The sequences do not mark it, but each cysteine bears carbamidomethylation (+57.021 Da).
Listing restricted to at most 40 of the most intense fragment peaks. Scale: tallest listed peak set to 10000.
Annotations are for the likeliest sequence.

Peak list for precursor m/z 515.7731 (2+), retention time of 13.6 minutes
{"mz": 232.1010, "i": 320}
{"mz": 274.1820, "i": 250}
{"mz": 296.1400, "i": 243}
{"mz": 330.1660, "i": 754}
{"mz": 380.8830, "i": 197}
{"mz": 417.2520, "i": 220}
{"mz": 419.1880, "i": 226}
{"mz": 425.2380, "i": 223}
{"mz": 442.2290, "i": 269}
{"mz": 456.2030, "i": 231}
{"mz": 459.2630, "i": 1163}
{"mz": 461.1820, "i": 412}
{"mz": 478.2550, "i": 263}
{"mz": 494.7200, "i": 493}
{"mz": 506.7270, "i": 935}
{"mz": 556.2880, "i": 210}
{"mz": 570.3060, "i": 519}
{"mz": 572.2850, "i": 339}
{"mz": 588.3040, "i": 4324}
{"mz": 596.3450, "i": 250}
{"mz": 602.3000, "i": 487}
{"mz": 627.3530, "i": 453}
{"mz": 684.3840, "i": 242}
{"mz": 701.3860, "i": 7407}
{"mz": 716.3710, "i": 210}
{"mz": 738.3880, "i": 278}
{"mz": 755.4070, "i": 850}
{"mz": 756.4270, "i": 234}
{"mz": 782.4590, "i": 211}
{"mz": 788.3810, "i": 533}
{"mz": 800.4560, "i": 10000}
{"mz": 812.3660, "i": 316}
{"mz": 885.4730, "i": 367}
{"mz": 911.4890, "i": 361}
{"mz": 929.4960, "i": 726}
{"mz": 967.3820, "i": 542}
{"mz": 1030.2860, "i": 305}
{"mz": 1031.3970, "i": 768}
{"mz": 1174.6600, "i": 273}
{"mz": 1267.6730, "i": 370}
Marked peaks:
274.1820 → y2 +VR
459.2630 → y4 +GQ
588.3040 → y5 +E
701.3860 → y6 +L
800.4560 → y7 +V
929.4960 → y8 +E
330.1660 → b3 +TEV
572.2850 → b5 +LE
911.4890 → y8-H2O
425.2380 → b4-H2O
Potential peptides:
1) TEVLEGQVR	0.99
Modifications: none; Error: -13.4 ppm; Explained intensity: 69%; Measured neutral mass: 1029.532 Da

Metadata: Sample source (organism): Periconia digitata. The protease here was trypsin. What were the spectra measured on? timsTOF Pro.